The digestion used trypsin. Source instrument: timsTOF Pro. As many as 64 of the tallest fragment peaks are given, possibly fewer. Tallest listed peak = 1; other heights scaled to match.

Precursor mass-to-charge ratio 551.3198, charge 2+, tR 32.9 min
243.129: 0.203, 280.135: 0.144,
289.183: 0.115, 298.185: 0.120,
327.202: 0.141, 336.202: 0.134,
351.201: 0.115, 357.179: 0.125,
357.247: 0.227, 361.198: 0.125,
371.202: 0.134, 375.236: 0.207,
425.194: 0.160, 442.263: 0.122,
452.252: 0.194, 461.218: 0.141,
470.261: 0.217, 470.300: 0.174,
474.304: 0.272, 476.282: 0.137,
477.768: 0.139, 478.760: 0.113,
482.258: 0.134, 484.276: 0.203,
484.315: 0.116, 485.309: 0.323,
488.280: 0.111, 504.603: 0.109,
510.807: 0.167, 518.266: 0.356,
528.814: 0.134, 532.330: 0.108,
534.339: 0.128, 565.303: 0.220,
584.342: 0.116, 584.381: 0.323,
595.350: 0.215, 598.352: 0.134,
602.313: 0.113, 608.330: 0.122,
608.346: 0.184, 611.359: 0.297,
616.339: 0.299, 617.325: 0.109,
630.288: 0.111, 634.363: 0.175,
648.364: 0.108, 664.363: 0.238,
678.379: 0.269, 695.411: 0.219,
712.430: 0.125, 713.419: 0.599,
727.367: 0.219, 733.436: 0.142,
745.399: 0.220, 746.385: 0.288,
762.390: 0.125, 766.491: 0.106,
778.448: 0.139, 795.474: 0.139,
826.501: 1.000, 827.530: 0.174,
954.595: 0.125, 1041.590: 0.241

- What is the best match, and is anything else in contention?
  M(ox)KLEVQLPK
Posterior probability: 99%
Alternatives: none

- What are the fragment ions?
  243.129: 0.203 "?", 280.135: 0.144 "?",
289.183: 0.115 "?", 298.185: 0.120 "?",
327.202: 0.141 "?", 336.202: 0.134 "?",
351.201: 0.115 "?", 357.179: 0.125 "internal EVQ",
357.247: 0.227 "y(3)+", 361.198: 0.125 "?",
371.202: 0.134 "?", 375.236: 0.207 "?",
425.194: 0.160 "?", 442.263: 0.122 "?",
452.252: 0.194 "?", 461.218: 0.141 "?",
470.261: 0.217 "internal LEVQ", 470.300: 0.174 "internal KLEV",
474.304: 0.272 "?", 476.282: 0.137 "?",
477.768: 0.139 "?", 478.760: 0.113 "?",
482.258: 0.134 "?", 484.276: 0.203 "?",
484.315: 0.116 "?", 485.309: 0.323 "y(4)+",
488.280: 0.111 "?", 504.603: 0.109 "?",
510.807: 0.167 "?", 518.266: 0.356 "b(4)+",
528.814: 0.134 "?", 532.330: 0.108 "?",
534.339: 0.128 "?", 565.303: 0.220 "?",
584.342: 0.116 "?", 584.381: 0.323 "y(5)+",
595.350: 0.215 "?", 598.352: 0.134 "?",
602.313: 0.113 "?", 608.330: 0.122 "?",
608.346: 0.184 "?", 611.359: 0.297 "?",
616.339: 0.299 "?", 617.325: 0.109 "b(5)+",
630.288: 0.111 "?", 634.363: 0.175 "?",
648.364: 0.108 "?", 664.363: 0.238 "?",
678.379: 0.269 "?", 695.411: 0.219 "y(6)-H2O+",
712.430: 0.125 "?", 713.419: 0.599 "y(6)+",
727.367: 0.219 "b(6)-H2O+", 733.436: 0.142 "?",
745.399: 0.220 "b(6)+", 746.385: 0.288 "?",
762.390: 0.125 "?", 766.491: 0.106 "?",
778.448: 0.139 "?", 795.474: 0.139 "?",
826.501: 1.000 "y(7)+", 827.530: 0.174 "?",
954.595: 0.125 "y(8)+", 1041.590: 0.241 "?"

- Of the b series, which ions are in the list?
  b4, b5 and b6.

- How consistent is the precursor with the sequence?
  m/z (calc) = 551.3205; error = -1.2 ppm.

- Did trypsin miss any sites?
  Yes, 1; the enzyme did not cut after K2.